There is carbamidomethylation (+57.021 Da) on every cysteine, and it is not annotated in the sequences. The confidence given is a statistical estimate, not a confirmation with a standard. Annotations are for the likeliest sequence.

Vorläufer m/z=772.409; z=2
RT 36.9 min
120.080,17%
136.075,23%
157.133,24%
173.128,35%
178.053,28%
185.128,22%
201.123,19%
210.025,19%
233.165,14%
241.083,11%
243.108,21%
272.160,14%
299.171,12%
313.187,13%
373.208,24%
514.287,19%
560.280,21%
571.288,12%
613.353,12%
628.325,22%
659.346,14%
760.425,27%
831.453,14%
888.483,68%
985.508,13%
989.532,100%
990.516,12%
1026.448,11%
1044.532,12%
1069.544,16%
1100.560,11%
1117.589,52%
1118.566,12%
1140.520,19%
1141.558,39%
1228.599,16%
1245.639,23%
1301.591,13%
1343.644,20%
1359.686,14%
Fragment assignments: y2 at 272.160, y4 at 514.287, y5 at 613.353, y6 at 760.425, y7 at 831.453, y8 at 888.483, y9 at 989.532, y10 at 1117.589, y11 at 1245.639, b2 at 185.128, b3 at 299.171, b13 at 1359.686, y10-NH3 at 1100.560, y11-NH3 at 1228.599, b11-H2O at 1141.558, a2 at 157.133, int IS-CO at 173.128, int IS at 201.123, int NQ at 243.108, imm. F at 120.080
Hits:
  AINQQTGAFVEISR[Label:13C(6)15N(4)]: 99%
Modifications: a heavy SILAC label on R14 | Intensity explained: 63% | Bond coverage: 11 of 13 | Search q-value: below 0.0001 | Protein's organism: Homo sapiens | Observed mass: 1542.803 Da | Stretches of unproven order: A1-I2, E11-I12

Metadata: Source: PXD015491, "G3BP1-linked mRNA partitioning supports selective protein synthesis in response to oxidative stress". The sample under study is from Homo sapiens. Recorded for this sample: strain: PC-3; material: cells; extract: streptavidin pull-down of APEX-biotinylated proteins; silac mix: light empty-vector APEX control and heavy APEX-G3BP1. Digest: trypsin. Data were collected with HCD fragmentation on Orbitrap Fusion Lumos.